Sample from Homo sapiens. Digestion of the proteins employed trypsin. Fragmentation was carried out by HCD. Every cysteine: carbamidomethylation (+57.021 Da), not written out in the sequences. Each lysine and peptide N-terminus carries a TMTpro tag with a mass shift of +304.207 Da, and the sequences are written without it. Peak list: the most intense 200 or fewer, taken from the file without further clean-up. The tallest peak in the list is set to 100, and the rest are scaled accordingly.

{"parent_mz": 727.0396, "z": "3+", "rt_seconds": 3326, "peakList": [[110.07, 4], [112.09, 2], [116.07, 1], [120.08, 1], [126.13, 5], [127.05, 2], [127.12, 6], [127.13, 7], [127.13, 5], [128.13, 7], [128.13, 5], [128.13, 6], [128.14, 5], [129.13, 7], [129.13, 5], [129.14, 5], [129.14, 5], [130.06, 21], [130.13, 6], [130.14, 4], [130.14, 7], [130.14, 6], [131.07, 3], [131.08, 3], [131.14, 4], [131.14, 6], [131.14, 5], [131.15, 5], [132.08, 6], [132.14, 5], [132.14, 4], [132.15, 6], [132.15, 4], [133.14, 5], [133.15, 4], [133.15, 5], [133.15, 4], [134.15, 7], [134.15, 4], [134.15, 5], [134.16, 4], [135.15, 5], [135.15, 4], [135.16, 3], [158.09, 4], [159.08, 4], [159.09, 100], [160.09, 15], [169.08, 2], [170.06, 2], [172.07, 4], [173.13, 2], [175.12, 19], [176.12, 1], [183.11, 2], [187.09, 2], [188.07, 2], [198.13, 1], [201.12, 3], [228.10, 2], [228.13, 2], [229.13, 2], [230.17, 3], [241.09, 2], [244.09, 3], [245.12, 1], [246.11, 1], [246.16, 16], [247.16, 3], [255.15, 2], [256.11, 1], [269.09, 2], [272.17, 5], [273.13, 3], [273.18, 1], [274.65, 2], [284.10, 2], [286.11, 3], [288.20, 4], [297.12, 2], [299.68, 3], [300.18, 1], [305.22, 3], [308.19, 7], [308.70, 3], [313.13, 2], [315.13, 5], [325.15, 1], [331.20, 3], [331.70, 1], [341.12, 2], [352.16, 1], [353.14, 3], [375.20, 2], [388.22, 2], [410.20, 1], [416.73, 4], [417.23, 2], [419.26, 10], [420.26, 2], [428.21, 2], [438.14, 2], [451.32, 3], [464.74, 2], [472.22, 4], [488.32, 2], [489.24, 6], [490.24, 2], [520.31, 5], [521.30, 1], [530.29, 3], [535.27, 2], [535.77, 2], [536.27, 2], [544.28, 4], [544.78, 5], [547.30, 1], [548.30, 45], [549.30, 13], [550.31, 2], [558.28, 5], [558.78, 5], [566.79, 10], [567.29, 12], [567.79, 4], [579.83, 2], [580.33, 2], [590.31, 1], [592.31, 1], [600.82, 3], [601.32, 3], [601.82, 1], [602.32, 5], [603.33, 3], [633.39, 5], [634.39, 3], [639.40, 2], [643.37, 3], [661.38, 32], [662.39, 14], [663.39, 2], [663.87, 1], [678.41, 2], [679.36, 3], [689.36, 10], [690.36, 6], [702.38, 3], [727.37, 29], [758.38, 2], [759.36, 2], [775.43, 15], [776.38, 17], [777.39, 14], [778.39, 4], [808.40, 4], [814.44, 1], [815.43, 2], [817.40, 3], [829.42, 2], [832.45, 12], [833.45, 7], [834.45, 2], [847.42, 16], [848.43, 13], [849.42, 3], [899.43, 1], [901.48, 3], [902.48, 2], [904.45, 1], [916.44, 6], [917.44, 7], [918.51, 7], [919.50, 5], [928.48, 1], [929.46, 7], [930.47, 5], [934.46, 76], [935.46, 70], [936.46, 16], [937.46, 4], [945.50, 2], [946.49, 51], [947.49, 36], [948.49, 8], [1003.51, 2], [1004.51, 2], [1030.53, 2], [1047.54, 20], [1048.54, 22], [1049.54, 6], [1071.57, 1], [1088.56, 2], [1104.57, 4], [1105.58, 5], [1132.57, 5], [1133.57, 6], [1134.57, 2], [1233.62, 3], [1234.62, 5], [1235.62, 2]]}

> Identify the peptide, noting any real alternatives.
* NEINGNWISASSINEAR (firm, 99%)

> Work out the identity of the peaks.
159.09 -> immonium W | 934.46 -> y9 | 935.46 -> y9 iso1 | 946.49 -> b6 | 548.30 -> b2 | 947.49 -> b6 iso1 | 661.38 -> b3 | 1048.54 -> y10 iso1 | 1047.54 -> y10 | 175.12 -> y1 | 936.46 -> y9 iso2 | 246.16 -> y2 | 847.42 -> y8 | 775.43 -> b4 | 160.09 -> immonium W iso1 | 662.39 -> b3 iso1 | 549.30 -> b2 iso1 | 848.43 -> y8 iso1 | 832.45 -> b5 | 689.36 -> y6 | 419.26 -> b1 | 948.49 -> b6 iso2 | 130.14 -> reporter ion | 833.45 -> b5 iso1 | 129.13 -> reporter ion | 127.13 -> reporter ion | 128.13 -> reporter ion | 134.15 -> reporter ion | 929.46 -> b6-NH3 | 130.14 -> reporter ion | 130.13 -> reporter ion | 916.44 -> y9-H2O | 132.15 -> reporter ion | 128.13 -> reporter ion | 131.14 -> reporter ion | 1049.54 -> y10 iso2 | 127.12 -> reporter ion | 1133.57 -> b7 iso1 | 489.24 -> y4 | 690.36 -> y6 iso1 | 126.13 -> reporter ion | 128.13 -> reporter ion | 129.14 -> reporter ion | 129.14 -> reporter ion | 131.15 -> reporter ion | 602.32 -> y5 | 133.15 -> reporter ion | 133.14 -> reporter ion | 520.31 -> a2 | 129.13 -> reporter ion | 930.47 -> b6-NH3 iso1 | 633.39 -> a3 | 132.14 -> reporter ion | 131.14 -> reporter ion | 315.13 -> NEA internal | 1105.58 -> a7 iso1 | 128.14 -> reporter ion | 134.15 -> reporter ion | 135.15 -> reporter ion | 1132.57 -> b7 | 127.13 -> reporter ion | 134.15 -> reporter ion | 172.07 -> NG internal | 158.09 -> y1-NH3 | 130.14 -> reporter ion | 132.15 -> reporter ion | 472.22 -> y4-NH3 | 132.14 -> reporter ion | 937.46 -> y9 iso3 | 131.14 -> reporter ion | 133.15 -> reporter ion | 133.15 -> reporter ion | 134.16 -> reporter ion | 135.15 -> reporter ion | 1104.57 -> a7 | 159.08 -> SA internal | 135.16 -> reporter ion | 530.29 -> b2-H2O | 286.11 -> NGN internal | 603.33 -> y5 iso1 | 201.12 -> IS internal | 244.09 -> NE internal | 1233.62 -> y11 | 634.39 -> a3 iso1 | 849.42 -> y8 iso2 | 131.08 -> SA-CO internal | 247.16 -> y2 iso1 | 643.37 -> b3-H2O | 305.22 -> tag ion | 228.13 -> IN internal | 173.13 -> IS-CO internal | 229.13 -> y2-NH3 | 375.20 -> y3 | 112.09 -> immonium R-NH3 | 428.21 -> INEA internal | 490.24 -> y4 iso1 | 759.36 -> y7-NH3 | 550.31 -> b2 iso2 | 829.42 -> y8-H2O | 663.39 -> b3 iso2 | 183.11 -> IS-H2O internal | 758.38 -> y7-H2O | 228.10 -> SAS-H2O internal | 1134.57 -> b7 iso2 | 297.12 -> NEA-H2O internal | 834.45 -> b5 iso2 | 420.26 -> b1 iso1 | 176.12 -> y1 iso1 | 928.48 -> b6-H2O | 245.12 -> y4++ | 246.11 -> SAS internal | 814.44 -> b5-H2O

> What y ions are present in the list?
y1, y2, y3, y4, y5, y6, y8, y9, y10 and y11.